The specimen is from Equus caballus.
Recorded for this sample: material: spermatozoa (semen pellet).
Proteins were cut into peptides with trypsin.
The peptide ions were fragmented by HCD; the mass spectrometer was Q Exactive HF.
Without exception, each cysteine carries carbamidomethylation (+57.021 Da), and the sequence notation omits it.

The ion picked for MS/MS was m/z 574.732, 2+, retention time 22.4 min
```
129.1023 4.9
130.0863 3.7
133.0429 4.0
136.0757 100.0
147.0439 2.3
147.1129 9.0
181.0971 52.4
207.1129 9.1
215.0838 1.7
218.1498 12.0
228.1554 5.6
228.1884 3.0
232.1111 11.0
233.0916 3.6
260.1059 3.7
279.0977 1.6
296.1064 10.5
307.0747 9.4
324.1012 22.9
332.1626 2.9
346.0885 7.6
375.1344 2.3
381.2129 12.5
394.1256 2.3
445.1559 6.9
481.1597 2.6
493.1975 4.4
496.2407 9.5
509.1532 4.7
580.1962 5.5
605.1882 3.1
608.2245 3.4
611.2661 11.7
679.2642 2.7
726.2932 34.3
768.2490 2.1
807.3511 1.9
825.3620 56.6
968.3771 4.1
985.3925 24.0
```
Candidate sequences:
1) YCVDDDYAK [confident]
Formula: C49H69N11O19S
Theoretical neutral mass: 1147.4492 Da
Bonds covered: 8 of 8
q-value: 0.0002
Protein's organism: Equus caballus
Order not fixed by the main ion series: none
Identified fragments: 129.1023 (y1-H2O) | 130.0863 (y1-NH3) | 133.0429 (imm. C(cam)) | 136.0757 (imm. Y) | 147.1129 (y1) | 218.1498 (y2) | 232.1111 (internal CV-CO) | 260.1059 (internal CV) | 279.0977 (internal DY) | 296.1064 (a2) | 324.1012 (b2) | 346.0885 (internal DDD) | 375.1344 (internal CVD) | 381.2129 (y3) | 394.1256 (internal DDY) | 445.1559 (internal VDDD) | 493.1975 (y8 2+) | 496.2407 (y4) | 509.1532 (internal DDDY) | 611.2661 (y5) | 726.2932 (y6) | 768.2490 (b6) | 807.3511 (y7-H2O) | 825.3620 (y7) | 985.3925 (y8)